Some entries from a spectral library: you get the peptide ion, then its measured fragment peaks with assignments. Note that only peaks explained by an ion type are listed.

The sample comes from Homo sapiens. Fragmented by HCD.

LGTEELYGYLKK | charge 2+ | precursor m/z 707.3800
129.102 [0.53] <y1-H2O>
130.086 [0.18] <y1-NH3>
136.076 [0.57] <imm(Y)>
147.112 [0.46] <y1>
171.112 [0.19] <b2>
231.097 [0.37] <internal TE>
272.159 [0.15] <b3>
275.207 [0.47] <y2>
383.192 [0.20] <b4-H2O>
384.151 [0.15] <internal YGY>
512.236 [0.15] <b5-H2O>
608.379 [0.70] <y5>
613.325 [0.35] <y10-H2O^2>
622.336 [0.25] <y10^2>
641.836 [0.42] <y11-H2O^2>
650.842 [0.47] <y11^2>
698.378 [0.64] <parent-H2O^2>
771.438 [1.00] <y6>
884.522 [1.00] <y7>
1008.464 [0.14] <b9-H2O>
1013.569 [0.88] <y8>
1142.599 [0.20] <y9>
1143.612 [0.20] <y9 M+1>
1300.675 [0.22] <y11>
Probability: 0.90

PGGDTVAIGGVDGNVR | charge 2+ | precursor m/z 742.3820
155.082 [0.05] <b2>
175.120 [0.05] <y1>
212.103 [0.07] <b3>
327.131 [0.55] <b4>
410.168 [0.23] <b5-H2O>
428.179 [0.11] <b5>
445.253 [0.30] <y4>
499.254 [0.11] <a6>
509.237 [0.20] <b6-H2O>
527.247 [0.16] <b6>
560.282 [0.08] <y5>
570.290 [0.06] <a7>
580.275 [0.09] <b7-H2O>
598.285 [0.25] <b7>
659.348 [0.03] <y6>
683.375 [0.07] <a8>
711.368 [0.17] <b8>
716.370 [0.18] <y7>
733.374 [0.09] <parent-H2O^2>
750.377 [0.02] <b9-H2O>
773.391 [1.00] <y8>
886.476 [0.45] <y9>
957.513 [0.77] <y10>
1056.584 [0.17] <y11>
1157.627 [0.14] <y12>
1272.652 [0.03] <y13>
1329.677 [0.04] <y14>
1386.706 [0.06] <y15>
Probability: 0.99

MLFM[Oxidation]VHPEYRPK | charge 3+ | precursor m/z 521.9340
110.072 [0.16] <imm(H)>
120.081 [0.09] <imm(F)>
209.140 [0.06] <internal VH-CO>
217.137 [0.92] <a2>
237.135 [0.06] <internal VH>
245.132 [0.13] <b2>
295.112 [0.11] <internal FM[Oxidation]>
320.172 [0.05] <internal YR>
394.180 [0.08] <internal FM[Oxidation]V>
395.217 [0.09] <y6^2>
408.194 [0.05] <internal LFM[Oxidation]>
454.743 [0.05] <y7-H2O^2>
463.746 [0.16] <y7^2>
531.239 [0.10] <internal FM[Oxidation]VH>
546.268 [0.05] <internal PEYR>
554.797 [0.07] <y9-CH4SO^2>
563.332 [0.17] <y4>
586.798 [0.11] <y9^2>
628.333 [0.34] <y10-CH4SO^2>
660.333 [0.67] <y10^2>
684.876 [0.17] <y11-CH4SO^2>
692.374 [0.06] <y5>
716.875 [0.25] <y11^2>
717.376 [0.28] <y11^2 M+1>
772.400 [0.06] <y6-NH3>
789.426 [1.00] <y6>
926.485 [0.20] <y7>
1025.554 [0.11] <y8>
Probability: 0.99

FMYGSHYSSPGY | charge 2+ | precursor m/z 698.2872
110.072 [0.05] <imm(H)>
120.081 [0.32] <imm(F)>
136.076 [0.36] <imm(Y)>
155.081 [0.27] <internal PG>
182.081 [0.22] <y1>
239.102 [0.09] <y2>
251.121 [0.82] <a2>
279.116 [0.25] <b2>
282.120 [0.05] <internal GSH>
301.130 [0.06] <internal HY>
336.155 [1.00] <y3>
423.187 [0.12] <y4>
445.182 [0.15] <internal YGSH>
723.289 [0.13] <b6>
858.359 [0.09] <a7>
886.353 [0.16] <b7>
936.386 [0.09] <y9-H2O>
954.394 [0.11] <y9>
955.380 [0.09] <b8-H2O>
973.390 [0.11] <b8>
1032.421 [0.06] <a9>
1042.409 [0.29] <b9-H2O>
1060.418 [0.23] <b9>
1117.457 [0.34] <y10>
1214.488 [0.09] <b11>
Probability: 0.99

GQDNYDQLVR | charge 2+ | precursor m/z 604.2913
136.076 [0.10] <imm(Y)>
169.061 [0.38] <b2-NH3>
175.119 [0.54] <y1>
186.087 [0.44] <b2>
202.083 [0.06] <internal DN-CO>
230.079 [0.06] <internal DN>
244.093 [0.07] <internal QD>
274.187 [0.25] <y2>
387.274 [0.09] <y3>
398.134 [0.07] <b4-NH3>
498.303 [0.11] <y4-NH3>
515.330 [0.61] <y4>
630.359 [0.88] <y5>
793.413 [0.55] <y6>
907.465 [0.48] <y7>
1022.488 [1.00] <y8>
Probability: 0.99